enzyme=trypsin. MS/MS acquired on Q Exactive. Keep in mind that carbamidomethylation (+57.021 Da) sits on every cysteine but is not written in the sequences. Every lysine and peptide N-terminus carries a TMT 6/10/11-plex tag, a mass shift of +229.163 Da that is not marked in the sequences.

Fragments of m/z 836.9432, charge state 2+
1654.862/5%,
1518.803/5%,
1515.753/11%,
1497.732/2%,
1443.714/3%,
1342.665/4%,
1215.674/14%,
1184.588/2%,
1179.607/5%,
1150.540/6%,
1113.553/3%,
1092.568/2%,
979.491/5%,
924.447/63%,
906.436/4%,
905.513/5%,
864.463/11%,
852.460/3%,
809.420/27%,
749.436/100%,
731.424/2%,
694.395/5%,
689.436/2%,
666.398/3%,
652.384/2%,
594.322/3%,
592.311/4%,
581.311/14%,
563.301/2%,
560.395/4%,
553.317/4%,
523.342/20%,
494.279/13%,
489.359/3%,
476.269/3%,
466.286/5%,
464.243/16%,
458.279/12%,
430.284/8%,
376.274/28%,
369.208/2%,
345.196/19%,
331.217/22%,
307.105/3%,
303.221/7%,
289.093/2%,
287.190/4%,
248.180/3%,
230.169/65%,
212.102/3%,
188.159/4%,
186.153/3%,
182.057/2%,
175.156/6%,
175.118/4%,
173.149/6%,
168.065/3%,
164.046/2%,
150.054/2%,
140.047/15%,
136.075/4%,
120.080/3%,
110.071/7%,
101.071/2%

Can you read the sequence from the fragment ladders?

The precursor has m/z 836.9432 and charge 2+, which gives a neutral mass of 1671.872 Da.

Here is the y series, read from the C-terminus and starting from water plus a proton (19.018):
y1 376.274: +357.256 = K(+229.16)
y2 523.342: +147.068 = F
y3 652.384: +129.042 = E
y4 749.436: +97.052 = P
y5 864.463: +115.027 = D
y6 979.491: +115.028 = D
y7 1092.568: +113.077 = L/I
y8 1179.607: +87.039 = S
y9 1342.665: +163.058 = Y
How far from the last y ion to MH+? 330.21 = T with the terminal +229.16

b ladder as read from the N-terminus, with a proton (1.007) as the base:
b1 331.217: +330.210 = T with the terminal +229.16
b2 494.279: +163.062 = Y
b3 581.311: +87.032 = S
b4 694.395: +113.084 = L/I
b5 809.420: +115.025 = D
b6 924.447: +115.027 = D
b8 1150.540: +226.093 = tentatively E + P, order unknown
End of the b ladder to MH+ - H2O: 504.33 = tentatively F + K(+229.16), order unknown

The match is the peptide TYSLDDPEFK. Its calculated mass is 1671.876 Da. Caveat: nothing in these steps tells L from I.

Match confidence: almost certain
Annotated peaks:
- 120.080: imm F
- 136.075: imm Y
- 230.169: tag ion
- 303.221: a1
- 331.217: b1
- 376.274: y1
- 466.286: a2
- 476.269: b2-H2O
- 494.279: b2
- 523.342: y2
- 553.317: a3
- 563.301: b3-H2O
- 581.311: b3
- 652.384: y3
- 666.398: a4
- 694.395: b4
- 731.424: y4-H2O
- 749.436: y4
- 809.420: b5
- 864.463: y5
- 906.436: b6-H2O
- 924.447: b6
- 979.491: y6
- 1092.568: y7
- 1150.540: b8
- 1179.607: y8
- 1342.665: y9